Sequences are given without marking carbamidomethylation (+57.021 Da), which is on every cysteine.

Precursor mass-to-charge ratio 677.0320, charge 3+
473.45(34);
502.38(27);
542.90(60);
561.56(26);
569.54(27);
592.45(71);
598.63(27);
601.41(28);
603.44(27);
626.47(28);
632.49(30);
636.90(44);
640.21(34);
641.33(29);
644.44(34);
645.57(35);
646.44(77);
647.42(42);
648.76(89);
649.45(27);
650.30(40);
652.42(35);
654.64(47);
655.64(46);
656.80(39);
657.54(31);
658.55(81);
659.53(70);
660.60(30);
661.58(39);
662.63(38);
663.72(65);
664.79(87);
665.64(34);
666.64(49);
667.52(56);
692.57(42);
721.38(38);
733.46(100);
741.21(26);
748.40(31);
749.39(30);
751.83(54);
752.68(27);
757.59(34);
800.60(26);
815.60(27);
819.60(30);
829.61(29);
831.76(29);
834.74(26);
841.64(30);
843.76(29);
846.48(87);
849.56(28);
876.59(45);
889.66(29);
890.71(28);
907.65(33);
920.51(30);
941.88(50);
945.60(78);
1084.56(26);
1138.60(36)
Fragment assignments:
646.44,y6
733.46,y7 +S
846.48,y8 +L
945.60,y9 +V
636.90,y13^2
644.44,b6
757.59,b7 +I
1084.56,b11
542.90,b11^2
592.45,b12^2 +V
692.57,b14^2 +LS
876.59,b18^2
626.47,b6-H2O
741.21,b15^2 or y15-H2O^2
647.42,y6 13C
ID: ENVTSIIGNGVVLSPSALMK (0.85); anything else (0.15)
Formula: C88H153N23O29S; Calculated mass: 2028.0925 Da; Precursor error: -9.0 ppm; Matched intensity: 30%; Cleavages seen: 7 of 19; Precursor neutral mass: 2028.074 Da

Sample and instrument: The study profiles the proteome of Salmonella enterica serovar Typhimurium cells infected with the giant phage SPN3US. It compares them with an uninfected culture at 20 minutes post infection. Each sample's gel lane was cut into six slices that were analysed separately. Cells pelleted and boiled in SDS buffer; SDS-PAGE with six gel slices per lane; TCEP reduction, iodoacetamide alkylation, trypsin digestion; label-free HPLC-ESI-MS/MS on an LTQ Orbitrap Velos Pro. Digestion enzyme: trypsin. Spectra were acquired on LTQ Orbitrap Velos. Fragment masses are of low resolution, good to about 0.5 m/z.